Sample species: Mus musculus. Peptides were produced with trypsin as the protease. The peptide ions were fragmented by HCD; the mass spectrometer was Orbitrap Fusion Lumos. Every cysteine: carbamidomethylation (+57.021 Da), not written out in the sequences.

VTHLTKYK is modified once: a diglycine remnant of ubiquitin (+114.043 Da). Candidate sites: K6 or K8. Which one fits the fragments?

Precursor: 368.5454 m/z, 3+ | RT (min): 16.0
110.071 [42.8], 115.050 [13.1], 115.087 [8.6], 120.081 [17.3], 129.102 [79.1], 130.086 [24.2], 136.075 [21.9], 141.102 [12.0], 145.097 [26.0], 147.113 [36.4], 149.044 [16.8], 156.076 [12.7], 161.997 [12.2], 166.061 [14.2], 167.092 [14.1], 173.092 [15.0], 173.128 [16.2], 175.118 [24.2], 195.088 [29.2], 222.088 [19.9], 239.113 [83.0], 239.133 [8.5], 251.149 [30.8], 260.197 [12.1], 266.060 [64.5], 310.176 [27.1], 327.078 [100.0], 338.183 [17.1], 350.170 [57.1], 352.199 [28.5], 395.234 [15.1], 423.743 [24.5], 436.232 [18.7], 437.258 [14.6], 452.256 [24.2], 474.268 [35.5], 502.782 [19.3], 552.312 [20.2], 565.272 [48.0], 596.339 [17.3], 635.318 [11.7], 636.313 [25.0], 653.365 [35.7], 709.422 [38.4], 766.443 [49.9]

So it is K6: VTHLTK[GG]YK. Modification at K6 explains y1 at 147.113 and y2 at 310.176; modification at K8 does not.

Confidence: confident
Fragment ions:
- 110.071: imm(H)
- 129.102: y1-H2O
- 130.086: y1-NH3
- 136.075: imm(Y)
- 147.113: y1
- 173.128: a2
- 310.176: y2
- 338.183: b3
- 352.199: internal THL
- 452.256: y6(2+)
- 502.782: y7(2+)
- 552.312: b5
- 653.365: y4
- 766.443: y5